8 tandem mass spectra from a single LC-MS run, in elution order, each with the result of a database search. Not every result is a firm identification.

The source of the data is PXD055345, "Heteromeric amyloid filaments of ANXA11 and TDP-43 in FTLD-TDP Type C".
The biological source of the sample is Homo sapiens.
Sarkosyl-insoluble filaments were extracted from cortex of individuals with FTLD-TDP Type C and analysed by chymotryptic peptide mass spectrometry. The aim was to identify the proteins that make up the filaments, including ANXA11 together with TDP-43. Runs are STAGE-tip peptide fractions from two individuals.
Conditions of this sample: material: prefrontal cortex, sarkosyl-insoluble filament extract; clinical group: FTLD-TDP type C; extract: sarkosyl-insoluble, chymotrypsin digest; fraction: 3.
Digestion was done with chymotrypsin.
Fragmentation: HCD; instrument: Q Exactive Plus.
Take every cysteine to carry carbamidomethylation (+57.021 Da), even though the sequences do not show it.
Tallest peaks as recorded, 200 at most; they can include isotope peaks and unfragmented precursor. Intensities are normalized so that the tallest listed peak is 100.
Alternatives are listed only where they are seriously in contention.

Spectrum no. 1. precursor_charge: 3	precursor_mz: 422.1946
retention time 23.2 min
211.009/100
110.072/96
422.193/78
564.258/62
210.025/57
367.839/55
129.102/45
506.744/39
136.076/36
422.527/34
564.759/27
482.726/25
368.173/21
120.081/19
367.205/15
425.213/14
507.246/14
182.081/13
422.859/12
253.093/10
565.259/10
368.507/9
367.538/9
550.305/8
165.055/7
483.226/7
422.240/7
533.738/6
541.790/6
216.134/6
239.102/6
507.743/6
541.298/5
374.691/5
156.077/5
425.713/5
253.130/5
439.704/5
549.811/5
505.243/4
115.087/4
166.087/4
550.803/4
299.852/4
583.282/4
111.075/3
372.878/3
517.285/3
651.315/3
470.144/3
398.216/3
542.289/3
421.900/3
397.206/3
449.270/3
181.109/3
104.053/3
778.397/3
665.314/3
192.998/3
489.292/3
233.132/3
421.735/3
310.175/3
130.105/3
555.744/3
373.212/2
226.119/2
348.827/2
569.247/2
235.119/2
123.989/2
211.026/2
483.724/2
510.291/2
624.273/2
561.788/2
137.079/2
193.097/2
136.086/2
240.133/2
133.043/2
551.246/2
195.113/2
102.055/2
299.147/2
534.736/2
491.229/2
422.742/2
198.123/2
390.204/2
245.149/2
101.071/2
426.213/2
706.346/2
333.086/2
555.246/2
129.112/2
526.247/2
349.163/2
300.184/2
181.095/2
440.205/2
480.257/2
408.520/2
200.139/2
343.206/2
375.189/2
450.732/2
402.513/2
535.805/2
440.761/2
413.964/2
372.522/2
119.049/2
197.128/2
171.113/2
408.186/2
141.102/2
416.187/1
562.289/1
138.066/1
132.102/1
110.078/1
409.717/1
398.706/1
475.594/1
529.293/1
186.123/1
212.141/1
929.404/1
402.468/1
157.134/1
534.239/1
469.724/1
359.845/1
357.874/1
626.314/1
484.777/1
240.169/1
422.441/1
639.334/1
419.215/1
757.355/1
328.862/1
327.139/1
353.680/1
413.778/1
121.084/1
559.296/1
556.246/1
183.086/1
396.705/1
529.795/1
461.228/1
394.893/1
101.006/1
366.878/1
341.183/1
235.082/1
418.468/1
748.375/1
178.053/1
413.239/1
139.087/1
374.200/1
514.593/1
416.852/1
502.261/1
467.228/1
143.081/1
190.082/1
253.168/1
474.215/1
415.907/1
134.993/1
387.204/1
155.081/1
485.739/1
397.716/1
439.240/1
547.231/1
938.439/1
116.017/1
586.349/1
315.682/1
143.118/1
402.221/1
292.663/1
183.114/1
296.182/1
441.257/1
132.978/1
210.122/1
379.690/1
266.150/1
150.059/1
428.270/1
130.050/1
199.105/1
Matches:
- HDGCLRRMGY [95%]
Ion assignments: y1 at 182.08, y2 at 239.10, y4 at 526.25, y6 2+ at 398.22, y8 2+ at 506.74, y9 2+ at 564.26, b2 at 253.09, b4 at 470.14, y5-NH3 at 665.31, y6-NH3 at 778.40, y7-NH3 at 938.44, y7-NH3 2+ at 469.72, y9-H2O 2+ at 555.25, y9-NH3 2+ at 555.74, b2-H2O at 235.08, b7-NH3 2+ at 439.70, b9-NH3 2+ at 533.74, precursor-H2O 3+ at 416.19, precursor 3+ at 422.19, int DGC at 333.09, Imm-M at 104.05, Imm-H at 110.07, Imm-R at 129.11, Imm-C(cam) at 133.04, Imm-Y at 136.08, Imm-H 13C at 111.08, Imm-Y 13C at 137.08, y1 13C at 183.09, precursor 3+ 13C at 422.53, precursor 3+ 13C2 at 422.86, b7-NH3 2+ 13C at 440.21, y8 2+ 13C at 507.25, y8 2+ 13C2 at 507.74, b9-NH3 2+ 13C at 534.24, y9-NH3 2+ 13C at 556.25, y9 2+ 13C at 564.76, y9 2+ 13C2 at 565.26

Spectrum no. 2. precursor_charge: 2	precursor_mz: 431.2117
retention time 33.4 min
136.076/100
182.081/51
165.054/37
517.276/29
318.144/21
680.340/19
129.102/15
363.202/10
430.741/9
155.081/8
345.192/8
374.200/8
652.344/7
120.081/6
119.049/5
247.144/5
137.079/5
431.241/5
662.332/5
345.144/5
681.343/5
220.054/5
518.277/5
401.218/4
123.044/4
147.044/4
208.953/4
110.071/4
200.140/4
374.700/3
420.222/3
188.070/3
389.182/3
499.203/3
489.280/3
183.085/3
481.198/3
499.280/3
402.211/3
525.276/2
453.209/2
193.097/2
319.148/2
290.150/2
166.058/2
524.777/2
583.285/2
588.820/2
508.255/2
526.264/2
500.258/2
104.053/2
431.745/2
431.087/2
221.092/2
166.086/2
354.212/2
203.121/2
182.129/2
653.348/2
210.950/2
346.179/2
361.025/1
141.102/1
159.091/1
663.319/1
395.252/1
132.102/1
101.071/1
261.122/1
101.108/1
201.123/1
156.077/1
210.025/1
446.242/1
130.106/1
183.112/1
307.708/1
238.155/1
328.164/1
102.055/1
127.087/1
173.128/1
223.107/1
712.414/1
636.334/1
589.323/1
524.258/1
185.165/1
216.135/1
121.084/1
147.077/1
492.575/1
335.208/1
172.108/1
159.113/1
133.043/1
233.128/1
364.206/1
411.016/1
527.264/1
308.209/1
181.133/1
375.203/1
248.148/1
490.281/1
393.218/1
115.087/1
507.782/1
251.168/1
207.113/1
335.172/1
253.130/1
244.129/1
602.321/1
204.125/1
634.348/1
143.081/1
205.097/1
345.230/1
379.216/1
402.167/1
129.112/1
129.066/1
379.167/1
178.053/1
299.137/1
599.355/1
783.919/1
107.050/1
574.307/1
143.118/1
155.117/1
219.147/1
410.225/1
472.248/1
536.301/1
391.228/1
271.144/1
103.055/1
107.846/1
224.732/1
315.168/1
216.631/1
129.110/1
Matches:
- KAYPGYY [85%]
- something unlisted [15%]
Ion assignments: y1 at 182.08, y2 at 345.14, y3 at 402.17, b2 at 200.14, b3 at 363.20, b5 at 517.28, b6 at 680.34, b2-H2O at 182.13, b2-NH3 at 183.11, b3-H2O at 345.19, b3-NH3 at 346.18, b6-H2O at 662.33, b6-NH3 at 663.32, a1 at 101.11, a3 at 335.21, a5 at 489.28, a6 at 652.34, int PG-CO at 127.09, int PG at 155.08, int GY-CO at 193.10, int GY at 221.09, int YP-CO at 233.13, int YP at 261.12, int YPG at 318.14, int AYPG at 389.18, Imm-Y at 136.08, Imm-Y 13C at 137.08, y1 13C at 183.09, int YPG 13C at 319.15, b3 13C at 364.21, a5 13C at 490.28, b5 13C at 518.28, a6 13C at 653.35, b6 13C at 681.34

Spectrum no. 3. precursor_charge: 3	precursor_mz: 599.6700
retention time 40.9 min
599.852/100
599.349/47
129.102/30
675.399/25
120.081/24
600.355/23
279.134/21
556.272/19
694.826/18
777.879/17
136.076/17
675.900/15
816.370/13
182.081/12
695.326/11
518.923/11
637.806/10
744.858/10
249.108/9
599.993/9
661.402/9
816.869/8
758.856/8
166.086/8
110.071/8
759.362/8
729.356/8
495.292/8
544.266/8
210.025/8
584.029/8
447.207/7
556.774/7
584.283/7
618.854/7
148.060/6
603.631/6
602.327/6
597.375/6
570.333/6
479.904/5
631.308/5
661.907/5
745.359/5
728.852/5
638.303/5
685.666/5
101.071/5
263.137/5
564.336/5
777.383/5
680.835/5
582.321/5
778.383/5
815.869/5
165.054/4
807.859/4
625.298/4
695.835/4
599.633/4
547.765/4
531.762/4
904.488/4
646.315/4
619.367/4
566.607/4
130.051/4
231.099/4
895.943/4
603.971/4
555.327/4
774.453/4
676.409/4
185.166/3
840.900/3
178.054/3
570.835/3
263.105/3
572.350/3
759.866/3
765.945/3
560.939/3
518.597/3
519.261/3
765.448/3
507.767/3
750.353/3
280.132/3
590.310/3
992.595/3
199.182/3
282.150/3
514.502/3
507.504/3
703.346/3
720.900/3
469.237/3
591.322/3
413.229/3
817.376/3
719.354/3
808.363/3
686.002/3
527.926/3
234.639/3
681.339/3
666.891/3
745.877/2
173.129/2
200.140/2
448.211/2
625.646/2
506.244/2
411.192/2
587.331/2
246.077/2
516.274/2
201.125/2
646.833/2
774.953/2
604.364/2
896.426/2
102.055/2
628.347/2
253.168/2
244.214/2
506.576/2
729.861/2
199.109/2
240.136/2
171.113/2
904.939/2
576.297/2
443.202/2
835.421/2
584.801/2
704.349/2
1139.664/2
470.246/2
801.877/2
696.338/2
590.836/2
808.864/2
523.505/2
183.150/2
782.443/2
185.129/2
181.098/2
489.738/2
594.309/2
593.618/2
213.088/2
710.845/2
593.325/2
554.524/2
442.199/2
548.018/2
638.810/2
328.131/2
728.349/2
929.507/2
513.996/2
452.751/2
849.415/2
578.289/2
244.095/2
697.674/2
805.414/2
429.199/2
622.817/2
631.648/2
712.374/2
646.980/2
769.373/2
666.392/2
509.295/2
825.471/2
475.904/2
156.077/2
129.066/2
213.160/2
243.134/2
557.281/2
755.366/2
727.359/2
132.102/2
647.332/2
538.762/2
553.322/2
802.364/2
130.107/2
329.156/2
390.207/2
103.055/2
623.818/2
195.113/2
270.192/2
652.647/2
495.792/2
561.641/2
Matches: unknown

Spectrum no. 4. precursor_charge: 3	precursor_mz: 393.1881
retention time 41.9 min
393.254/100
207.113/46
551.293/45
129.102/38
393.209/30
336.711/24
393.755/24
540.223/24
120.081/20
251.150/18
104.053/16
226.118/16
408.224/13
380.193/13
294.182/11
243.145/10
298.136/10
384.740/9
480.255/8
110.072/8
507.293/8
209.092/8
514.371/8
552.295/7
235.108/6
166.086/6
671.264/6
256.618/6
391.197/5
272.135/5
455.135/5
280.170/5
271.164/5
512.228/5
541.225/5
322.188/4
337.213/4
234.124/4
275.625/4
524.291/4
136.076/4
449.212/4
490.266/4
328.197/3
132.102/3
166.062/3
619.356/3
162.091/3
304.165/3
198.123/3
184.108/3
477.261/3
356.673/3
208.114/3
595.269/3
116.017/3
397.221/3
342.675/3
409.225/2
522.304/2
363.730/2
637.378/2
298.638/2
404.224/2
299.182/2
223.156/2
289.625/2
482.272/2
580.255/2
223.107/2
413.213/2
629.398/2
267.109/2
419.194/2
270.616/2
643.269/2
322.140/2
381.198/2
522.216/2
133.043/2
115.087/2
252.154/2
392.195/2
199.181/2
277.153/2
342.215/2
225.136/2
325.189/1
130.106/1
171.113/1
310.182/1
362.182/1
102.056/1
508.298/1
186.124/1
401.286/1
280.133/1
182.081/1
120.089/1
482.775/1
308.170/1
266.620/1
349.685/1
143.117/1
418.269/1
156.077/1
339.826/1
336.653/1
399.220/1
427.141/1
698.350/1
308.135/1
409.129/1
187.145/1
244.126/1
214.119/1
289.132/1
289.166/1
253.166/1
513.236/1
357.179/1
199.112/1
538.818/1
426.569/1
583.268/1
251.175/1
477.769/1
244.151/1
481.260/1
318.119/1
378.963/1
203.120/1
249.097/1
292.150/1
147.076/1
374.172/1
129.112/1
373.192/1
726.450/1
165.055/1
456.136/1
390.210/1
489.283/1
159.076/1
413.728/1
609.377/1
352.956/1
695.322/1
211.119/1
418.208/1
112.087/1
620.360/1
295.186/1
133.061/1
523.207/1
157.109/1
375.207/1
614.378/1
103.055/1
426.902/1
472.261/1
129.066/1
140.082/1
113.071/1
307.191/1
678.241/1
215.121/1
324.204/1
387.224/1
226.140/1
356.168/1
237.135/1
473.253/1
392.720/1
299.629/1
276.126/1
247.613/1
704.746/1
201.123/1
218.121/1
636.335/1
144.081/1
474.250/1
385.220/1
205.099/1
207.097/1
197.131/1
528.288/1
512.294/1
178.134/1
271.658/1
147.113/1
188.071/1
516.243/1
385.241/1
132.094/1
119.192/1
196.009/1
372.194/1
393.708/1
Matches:
- LHECMVNKF [99%]
Ion assignments: y1 at 166.09, y2 at 294.18, y3 at 408.22, y4 at 507.29, b2 at 251.15, b3 at 380.19, b4 at 540.22, b4 2+ at 270.62, b5 at 671.26, y2-NH3 at 277.15, y3-NH3 at 391.20, y4-H2O at 489.28, y4-NH3 at 490.27, b3-H2O at 362.18, b4-H2O at 522.22, a2 at 223.16, a4 at 512.23, a5 at 643.27, int VNK at 342.22, int HEC-H2O at 409.13, int HEC at 427.14, int MVNK at 473.25, Imm-E at 102.06, Imm-M at 104.05, Imm-H at 110.07, Imm-F at 120.08, Imm-C(cam) at 133.04, b2 13C at 252.15, y2 13C at 295.19, b3 13C at 381.20, y3 13C at 409.23, y4 13C at 508.30, a4 13C at 513.24, b4 13C at 541.23

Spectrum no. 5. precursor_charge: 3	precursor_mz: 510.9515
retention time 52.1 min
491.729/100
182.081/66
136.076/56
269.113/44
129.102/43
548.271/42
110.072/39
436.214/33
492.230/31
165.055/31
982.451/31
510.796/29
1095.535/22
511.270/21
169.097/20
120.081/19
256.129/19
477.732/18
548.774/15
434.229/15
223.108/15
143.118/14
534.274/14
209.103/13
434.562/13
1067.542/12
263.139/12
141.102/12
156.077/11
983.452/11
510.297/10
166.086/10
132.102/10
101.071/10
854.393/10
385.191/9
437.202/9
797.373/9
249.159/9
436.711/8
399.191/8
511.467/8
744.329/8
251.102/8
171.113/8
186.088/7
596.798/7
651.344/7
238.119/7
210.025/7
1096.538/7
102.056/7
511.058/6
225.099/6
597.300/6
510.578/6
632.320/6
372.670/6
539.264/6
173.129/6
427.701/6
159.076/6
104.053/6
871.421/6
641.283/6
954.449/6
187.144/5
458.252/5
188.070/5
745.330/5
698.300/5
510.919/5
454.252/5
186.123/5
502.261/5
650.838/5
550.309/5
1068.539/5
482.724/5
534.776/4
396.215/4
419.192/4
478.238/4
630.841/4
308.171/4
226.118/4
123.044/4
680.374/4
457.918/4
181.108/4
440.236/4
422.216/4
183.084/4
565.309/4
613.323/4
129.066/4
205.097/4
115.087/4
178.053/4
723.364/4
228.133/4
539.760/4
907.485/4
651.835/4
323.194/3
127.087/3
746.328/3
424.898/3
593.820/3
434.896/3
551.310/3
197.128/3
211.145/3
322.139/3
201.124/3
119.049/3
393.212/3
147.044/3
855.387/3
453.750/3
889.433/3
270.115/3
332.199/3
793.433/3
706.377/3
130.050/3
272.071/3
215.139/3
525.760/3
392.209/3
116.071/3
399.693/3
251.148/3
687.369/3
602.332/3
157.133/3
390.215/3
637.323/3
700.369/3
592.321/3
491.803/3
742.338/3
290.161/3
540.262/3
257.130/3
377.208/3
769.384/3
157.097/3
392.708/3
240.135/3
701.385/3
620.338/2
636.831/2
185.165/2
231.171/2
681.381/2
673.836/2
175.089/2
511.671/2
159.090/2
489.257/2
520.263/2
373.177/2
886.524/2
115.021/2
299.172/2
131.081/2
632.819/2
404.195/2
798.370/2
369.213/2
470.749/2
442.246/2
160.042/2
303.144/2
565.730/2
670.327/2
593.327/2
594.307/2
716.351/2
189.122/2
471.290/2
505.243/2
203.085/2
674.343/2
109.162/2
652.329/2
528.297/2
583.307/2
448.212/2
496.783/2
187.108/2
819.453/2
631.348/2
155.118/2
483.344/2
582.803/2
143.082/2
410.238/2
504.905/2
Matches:
- HAVGGKLTDIHGNVL [90%]
Ion assignments: y1 at 132.10, y2 at 231.17, b2 at 209.10, b3 at 308.17, b5 at 422.22, b6 at 550.31, b7 2+ at 332.20, b9 2+ at 440.24, b10 2+ at 496.78, b11 2+ at 565.31, b12 2+ at 593.82, b13 2+ at 650.84, b14 2+ at 700.37, b3-H2O at 290.16, b7-H2O 2+ at 323.19, a2 at 181.11, Imm-H at 110.07, b6 13C at 551.31, b13 2+ 13C at 651.34

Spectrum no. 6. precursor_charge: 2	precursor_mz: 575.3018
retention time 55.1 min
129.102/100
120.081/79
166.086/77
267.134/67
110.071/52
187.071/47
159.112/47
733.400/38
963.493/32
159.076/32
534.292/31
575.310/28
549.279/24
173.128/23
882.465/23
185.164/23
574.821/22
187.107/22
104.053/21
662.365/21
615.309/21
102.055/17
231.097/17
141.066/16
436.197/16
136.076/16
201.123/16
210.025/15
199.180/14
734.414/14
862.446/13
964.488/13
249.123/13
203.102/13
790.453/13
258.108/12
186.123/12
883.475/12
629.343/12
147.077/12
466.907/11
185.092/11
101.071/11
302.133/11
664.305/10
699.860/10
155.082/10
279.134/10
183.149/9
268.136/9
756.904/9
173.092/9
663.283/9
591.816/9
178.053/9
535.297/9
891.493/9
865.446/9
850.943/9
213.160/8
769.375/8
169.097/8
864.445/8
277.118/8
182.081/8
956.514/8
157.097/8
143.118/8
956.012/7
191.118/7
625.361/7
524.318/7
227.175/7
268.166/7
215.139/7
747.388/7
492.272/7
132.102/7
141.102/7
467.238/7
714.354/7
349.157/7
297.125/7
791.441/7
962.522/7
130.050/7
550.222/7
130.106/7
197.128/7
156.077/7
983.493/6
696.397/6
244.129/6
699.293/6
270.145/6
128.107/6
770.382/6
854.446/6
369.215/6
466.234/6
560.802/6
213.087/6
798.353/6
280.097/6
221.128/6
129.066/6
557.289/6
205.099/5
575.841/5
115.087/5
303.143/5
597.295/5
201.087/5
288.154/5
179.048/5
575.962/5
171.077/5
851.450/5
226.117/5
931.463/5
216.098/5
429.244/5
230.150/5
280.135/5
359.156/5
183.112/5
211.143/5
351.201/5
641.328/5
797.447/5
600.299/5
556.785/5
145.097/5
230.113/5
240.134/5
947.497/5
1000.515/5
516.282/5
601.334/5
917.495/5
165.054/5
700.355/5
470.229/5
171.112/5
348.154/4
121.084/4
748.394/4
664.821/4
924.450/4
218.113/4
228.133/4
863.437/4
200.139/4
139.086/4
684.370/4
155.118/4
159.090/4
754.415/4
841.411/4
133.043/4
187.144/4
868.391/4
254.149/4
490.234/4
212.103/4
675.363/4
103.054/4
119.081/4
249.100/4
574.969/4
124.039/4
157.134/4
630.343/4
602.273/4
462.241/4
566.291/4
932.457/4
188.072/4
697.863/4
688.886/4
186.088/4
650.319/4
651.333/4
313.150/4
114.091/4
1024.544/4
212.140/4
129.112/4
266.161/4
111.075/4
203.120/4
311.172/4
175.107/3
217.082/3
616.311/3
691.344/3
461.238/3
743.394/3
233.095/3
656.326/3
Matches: unassigned

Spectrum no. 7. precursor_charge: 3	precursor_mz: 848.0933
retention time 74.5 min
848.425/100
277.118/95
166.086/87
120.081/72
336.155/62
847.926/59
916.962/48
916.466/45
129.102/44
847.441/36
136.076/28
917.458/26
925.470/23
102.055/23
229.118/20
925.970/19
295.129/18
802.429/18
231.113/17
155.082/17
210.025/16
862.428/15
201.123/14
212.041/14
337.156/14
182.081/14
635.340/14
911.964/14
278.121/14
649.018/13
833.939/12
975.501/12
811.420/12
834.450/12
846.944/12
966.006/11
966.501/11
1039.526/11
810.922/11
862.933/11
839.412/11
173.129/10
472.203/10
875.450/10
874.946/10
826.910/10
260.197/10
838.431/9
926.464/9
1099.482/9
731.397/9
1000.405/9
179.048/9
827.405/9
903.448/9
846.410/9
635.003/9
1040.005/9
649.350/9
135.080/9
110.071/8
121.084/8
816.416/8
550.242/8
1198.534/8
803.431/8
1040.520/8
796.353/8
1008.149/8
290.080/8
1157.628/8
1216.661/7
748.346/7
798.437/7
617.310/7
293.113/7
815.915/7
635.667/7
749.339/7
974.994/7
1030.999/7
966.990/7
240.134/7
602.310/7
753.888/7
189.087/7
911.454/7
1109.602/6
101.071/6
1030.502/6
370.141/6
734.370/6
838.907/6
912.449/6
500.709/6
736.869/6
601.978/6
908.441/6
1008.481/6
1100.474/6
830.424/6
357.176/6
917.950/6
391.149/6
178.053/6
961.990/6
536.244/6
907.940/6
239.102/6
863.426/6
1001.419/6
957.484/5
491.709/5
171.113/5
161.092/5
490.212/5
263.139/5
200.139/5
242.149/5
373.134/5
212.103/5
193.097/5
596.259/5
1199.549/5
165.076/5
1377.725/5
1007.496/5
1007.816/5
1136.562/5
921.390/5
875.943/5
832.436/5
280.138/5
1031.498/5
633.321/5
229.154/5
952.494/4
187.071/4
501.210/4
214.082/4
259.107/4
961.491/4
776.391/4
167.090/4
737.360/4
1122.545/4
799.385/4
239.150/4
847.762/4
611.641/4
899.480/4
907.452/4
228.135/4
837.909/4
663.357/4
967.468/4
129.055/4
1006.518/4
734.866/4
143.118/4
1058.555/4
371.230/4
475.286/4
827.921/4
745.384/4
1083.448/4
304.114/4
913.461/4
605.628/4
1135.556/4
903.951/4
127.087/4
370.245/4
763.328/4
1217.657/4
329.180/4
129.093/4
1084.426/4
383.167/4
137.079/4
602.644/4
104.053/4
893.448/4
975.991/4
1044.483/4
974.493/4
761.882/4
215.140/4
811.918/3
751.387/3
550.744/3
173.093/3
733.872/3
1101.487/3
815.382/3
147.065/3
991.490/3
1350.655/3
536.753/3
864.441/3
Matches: no peptide assigned

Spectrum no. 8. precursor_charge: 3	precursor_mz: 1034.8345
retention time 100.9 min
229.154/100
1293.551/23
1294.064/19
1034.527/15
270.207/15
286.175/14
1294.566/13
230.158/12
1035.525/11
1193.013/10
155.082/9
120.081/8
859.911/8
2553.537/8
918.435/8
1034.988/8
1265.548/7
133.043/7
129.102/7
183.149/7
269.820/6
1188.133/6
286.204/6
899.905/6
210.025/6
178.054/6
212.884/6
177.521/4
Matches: no peptide assigned